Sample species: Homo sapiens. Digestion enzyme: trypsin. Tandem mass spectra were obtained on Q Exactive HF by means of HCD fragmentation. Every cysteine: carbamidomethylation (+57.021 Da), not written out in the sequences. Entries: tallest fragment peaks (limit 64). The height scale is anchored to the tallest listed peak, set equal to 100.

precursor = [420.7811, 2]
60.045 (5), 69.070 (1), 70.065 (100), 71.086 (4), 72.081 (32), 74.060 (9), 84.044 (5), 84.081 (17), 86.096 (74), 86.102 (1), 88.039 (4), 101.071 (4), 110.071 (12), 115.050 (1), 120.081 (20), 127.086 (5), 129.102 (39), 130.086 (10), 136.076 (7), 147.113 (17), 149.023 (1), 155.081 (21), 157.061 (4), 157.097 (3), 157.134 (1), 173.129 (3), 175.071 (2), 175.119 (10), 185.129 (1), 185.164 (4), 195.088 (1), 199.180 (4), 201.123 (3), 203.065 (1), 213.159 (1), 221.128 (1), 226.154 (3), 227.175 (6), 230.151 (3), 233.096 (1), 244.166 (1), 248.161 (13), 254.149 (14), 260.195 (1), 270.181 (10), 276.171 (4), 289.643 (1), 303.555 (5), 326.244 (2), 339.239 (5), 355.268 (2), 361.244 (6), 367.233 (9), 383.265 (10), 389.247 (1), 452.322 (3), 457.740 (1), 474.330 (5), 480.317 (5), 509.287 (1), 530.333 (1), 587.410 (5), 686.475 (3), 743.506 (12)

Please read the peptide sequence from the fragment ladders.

The precursor sits at m/z 420.7811 with charge 2+, so the neutral mass is 839.548 Da.

From a start of water plus a proton (19.018), the y ions read from the C-terminal end:
y1 147.113: +128.095 = K
y2 248.161: +101.048 = T
y3 361.244: +113.083 = L/I
y4 474.330: +113.086 = L/I
y5 587.410: +113.080 = L/I
y6 686.475: +99.065 = V
y7 743.506: +57.031 = G
Last y ion to MH+: 97.05 = P

b series, N-terminal end first, starting from the mass of a proton (1.007):
b2 155.081: +154.074 = a mass that would fit G + P
b3 254.149: +99.068 = V
b4 367.233: +113.084 = L/I
b5 480.317: +113.084 = L/I
From the end of the b ladder to the whole peptide (MH+, less water): 342.23 = a gap that this step does not resolve

The assignment is PGVILLTK, and calculation gives its mass as 839.548 Da. The mass differences alone cannot distinguish L from I.

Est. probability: 0.99
Marked peaks: y(1) 147.11; y(2) 248.16; y(3) 361.24; y(4) 474.33; y(5) 587.41; y(6) 686.48; y(7) 743.51; b(2) 155.08; b(3) 254.15; b(4) 367.23; b(5) 480.32; y(1)-H2O 129.10; y(1)-NH3 130.09; y(2)-H2O 230.15; a(2) 127.09; a(3) 226.15; a(4) 339.24; a(5) 452.32; GV internal 157.10; VI-CO internal 185.16; IL-CO internal 199.18; VI internal 213.16; IL internal 227.18; GVI internal 270.18; VIL internal 326.24; GVIL internal 383.27; imm(P) 70.07; imm(V) 72.08; imm(T) 74.06; imm(K-NH3) 84.08; imm(L/I) 86.10